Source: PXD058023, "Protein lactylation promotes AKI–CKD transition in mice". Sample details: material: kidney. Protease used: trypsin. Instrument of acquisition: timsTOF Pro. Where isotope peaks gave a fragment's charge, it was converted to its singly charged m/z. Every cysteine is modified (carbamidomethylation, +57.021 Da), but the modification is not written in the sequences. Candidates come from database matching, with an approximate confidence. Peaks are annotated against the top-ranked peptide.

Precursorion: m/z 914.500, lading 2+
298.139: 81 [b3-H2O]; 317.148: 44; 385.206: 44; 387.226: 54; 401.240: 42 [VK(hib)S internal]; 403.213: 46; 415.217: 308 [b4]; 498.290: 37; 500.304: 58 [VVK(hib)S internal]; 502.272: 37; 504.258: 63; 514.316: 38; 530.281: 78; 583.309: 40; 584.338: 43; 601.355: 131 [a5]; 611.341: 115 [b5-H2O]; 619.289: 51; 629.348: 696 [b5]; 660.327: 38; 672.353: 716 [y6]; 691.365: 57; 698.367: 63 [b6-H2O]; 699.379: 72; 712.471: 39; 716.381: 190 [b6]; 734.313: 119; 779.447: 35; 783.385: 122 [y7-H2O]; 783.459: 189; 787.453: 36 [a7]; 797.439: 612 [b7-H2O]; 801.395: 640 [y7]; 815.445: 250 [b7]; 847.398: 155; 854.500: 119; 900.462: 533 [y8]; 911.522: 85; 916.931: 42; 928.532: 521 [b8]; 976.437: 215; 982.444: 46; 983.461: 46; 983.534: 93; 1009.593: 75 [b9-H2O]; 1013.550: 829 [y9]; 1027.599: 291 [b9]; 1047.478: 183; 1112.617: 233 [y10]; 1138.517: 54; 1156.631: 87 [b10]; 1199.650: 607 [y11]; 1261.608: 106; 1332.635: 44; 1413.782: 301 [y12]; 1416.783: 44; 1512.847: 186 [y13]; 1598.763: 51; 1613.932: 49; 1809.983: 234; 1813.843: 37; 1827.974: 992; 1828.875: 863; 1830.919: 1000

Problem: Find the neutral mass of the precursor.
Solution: Neutral mass: 1826.985 Da; formula: (m/z − 1.00728) × 2.

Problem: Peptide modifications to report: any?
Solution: Yes. Modification entry: hydroxyisobutyrylation on K5.

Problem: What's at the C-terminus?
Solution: K, that is, lysine.

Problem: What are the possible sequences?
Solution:
1) DTVVK(hib)SVIVEPEGIEK (probable)

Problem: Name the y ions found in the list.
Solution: y6, y7, y8, y9, y10, y11, y12 and y13.

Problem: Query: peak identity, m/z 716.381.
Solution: Identity of m/z 716.381: b6 - the first 6 residues (DTVVKS), charge 1+.

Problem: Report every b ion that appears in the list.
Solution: b4, b5, b6, b7, b8, b9 and b10.

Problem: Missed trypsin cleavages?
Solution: None present.